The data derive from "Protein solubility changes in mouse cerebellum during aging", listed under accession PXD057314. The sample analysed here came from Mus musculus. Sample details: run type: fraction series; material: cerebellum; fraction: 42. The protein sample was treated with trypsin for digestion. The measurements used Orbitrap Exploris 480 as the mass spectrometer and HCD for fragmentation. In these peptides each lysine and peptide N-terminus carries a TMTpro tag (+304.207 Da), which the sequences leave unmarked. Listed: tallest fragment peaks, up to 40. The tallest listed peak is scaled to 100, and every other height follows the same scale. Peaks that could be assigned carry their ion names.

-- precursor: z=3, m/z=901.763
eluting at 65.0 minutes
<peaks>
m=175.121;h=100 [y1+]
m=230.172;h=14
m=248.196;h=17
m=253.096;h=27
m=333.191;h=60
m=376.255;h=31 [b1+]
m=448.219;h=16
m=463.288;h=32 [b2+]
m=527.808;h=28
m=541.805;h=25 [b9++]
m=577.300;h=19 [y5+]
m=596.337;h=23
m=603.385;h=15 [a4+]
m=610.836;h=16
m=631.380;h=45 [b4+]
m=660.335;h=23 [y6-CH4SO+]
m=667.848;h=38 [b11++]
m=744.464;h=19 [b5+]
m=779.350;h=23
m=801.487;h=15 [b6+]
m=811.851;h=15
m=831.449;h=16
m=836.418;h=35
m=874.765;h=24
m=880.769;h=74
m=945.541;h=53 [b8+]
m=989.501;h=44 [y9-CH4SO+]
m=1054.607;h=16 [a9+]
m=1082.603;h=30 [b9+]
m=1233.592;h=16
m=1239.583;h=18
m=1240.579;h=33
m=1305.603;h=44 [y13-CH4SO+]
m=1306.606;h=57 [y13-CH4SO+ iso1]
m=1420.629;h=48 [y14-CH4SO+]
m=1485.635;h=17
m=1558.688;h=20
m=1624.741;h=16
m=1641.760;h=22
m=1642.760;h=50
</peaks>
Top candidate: ASPALGSGHHDGSGDSLEM[Oxidation]SSLDR
Certainty: probable, 90%
Modifications: oxidation on M19
Formula: C103[13C]7H176N32[15N]2O43S
Cleavages seen: 10 of 23
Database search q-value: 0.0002